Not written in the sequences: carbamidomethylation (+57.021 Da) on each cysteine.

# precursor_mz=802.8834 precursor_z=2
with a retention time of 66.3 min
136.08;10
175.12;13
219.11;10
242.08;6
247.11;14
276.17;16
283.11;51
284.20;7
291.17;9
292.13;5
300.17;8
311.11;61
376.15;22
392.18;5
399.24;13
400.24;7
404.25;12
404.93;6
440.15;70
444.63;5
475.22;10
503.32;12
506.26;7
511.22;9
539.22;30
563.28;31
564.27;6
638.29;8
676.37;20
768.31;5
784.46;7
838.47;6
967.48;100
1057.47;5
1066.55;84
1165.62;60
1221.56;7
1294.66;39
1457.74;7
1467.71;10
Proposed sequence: M[Oxidation]YEVVYQIGTETR - confident
Elemental formula: C70H109N17O24S
Intensity explained: 83%
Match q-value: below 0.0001
Protein match: Prenylcysteine oxidase 1 (PCYOX1, Q9UHG3)
Protein positions: 292-304
Protein's organism: Homo sapiens
Peak identities: Y immonium (136.08) | y1 (175.12) | b2-CH4SO (247.11) | y2 (276.17) | a2 (283.11) | int. YQ (292.13) | b2 (311.11) | b3-CH4SO (376.15) | int. YEV (392.18) | b3 (440.15) | b4-CH4SO (475.22) | y4 (506.26) | a4 (511.22) | b4 (539.22) | y5 (563.28) | b5 (638.29) | y6 (676.37) | y8 (967.48) | y9 (1066.55) | y10 (1165.62) | y11 (1294.66) | y12 (1457.74)

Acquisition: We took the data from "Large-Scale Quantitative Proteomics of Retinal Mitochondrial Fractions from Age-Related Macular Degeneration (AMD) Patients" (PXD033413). Source species: Homo sapiens. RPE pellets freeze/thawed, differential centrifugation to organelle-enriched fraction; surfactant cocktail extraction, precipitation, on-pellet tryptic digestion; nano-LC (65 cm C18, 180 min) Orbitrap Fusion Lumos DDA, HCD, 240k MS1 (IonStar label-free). Sample conditions: material: retinal pigment epithelium, organelle-enriched fraction; clinical group: early AMD (Minnesota Grading System stage 2). Digest: trypsin. Measurements were performed with Orbitrap Fusion Lumos as the instrument.